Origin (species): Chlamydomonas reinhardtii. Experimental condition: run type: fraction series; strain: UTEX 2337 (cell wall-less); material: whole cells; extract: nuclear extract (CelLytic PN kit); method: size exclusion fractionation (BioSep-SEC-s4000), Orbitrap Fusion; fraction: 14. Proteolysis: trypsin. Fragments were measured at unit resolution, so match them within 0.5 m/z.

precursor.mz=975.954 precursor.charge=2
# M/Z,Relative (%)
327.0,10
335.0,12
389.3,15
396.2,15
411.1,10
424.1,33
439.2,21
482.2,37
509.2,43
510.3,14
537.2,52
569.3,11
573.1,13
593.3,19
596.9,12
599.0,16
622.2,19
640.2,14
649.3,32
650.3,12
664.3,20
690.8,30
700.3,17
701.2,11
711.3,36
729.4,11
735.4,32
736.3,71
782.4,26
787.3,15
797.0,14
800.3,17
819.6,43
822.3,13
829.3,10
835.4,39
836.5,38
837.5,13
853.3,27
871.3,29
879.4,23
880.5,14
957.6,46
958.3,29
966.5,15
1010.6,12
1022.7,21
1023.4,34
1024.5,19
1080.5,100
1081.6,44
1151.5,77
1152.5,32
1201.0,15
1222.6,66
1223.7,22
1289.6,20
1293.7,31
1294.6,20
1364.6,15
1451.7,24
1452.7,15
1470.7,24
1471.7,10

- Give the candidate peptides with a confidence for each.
  1. EPAMASAAAAGGSGSAAGFGGAGK	0.99

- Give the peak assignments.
  - 389.3: y_5
- 593.3: y_7
- 664.3: y_8
- 735.4: y_9
- 879.4: y_11
- 966.5: y_12
- 1023.4: y_13
- 1080.5: y_14
- 1151.5: y_15
- 1222.6: y_16
- 1293.7: y_17
- 1364.6: y_18
- 1451.7: y_19
- 729.4: b_8
- 800.3: b_9
- 871.3: b_10
- 411.1: b_4-H2O
- 482.2: b_5-H2O
- 569.3: b_6-H2O
- 711.3: b_8-H2O
- 782.4: b_9-H2O
- 853.3: b_10-H2O
- 880.5: y_11 iso1
- 1024.5: y_13 iso1
- 1081.6: y_14 iso1
- 1152.5: y_15 iso1
- 1223.7: y_16 iso1
- 1294.6: y_17 iso1
- 1452.7: y_19 iso1

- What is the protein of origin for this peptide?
  Uncharacterized protein (CHLRE_06g278255v5, A0A2K3DPC8), residues 1002 to 1025.

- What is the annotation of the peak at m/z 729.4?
  At m/z 729.4 the ion is b_8, which denotes the first 8 residues (EPAMASAA), charge 1+.

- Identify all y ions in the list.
  y5, y7, y8, y9, y11, y12, y13, y14, y15, y16, y17, y18 and y19.

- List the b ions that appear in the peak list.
  b8, b9 and b10.